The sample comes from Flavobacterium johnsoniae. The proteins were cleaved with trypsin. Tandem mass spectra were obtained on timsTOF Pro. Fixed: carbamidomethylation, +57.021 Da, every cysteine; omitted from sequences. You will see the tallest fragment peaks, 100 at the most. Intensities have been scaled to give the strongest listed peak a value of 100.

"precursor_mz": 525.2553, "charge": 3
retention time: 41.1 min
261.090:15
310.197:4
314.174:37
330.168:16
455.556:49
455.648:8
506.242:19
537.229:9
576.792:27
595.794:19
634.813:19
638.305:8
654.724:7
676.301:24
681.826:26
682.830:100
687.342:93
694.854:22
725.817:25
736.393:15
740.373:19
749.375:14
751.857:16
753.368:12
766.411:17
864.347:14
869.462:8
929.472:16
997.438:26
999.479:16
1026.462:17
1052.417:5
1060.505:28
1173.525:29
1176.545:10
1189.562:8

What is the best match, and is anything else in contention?
AEALEMYKDNVYK
Estimated probability: 99%

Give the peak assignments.
687.342 [y11++]; 1060.505 [y8]; 766.411 [y6]; 751.857 [y12++]; 929.472 [y7]; 749.375 [y6-NH3]; 638.305 [y5]; 1189.562 [y9]

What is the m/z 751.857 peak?
m/z: 751.857 | Ion: y12++ | Description: the last 12 residues (EALEMYKDNVYK), charge 2+

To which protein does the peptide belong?
Threonine--tRNA ligase (thrS, A5FP01), residues 143 to 155.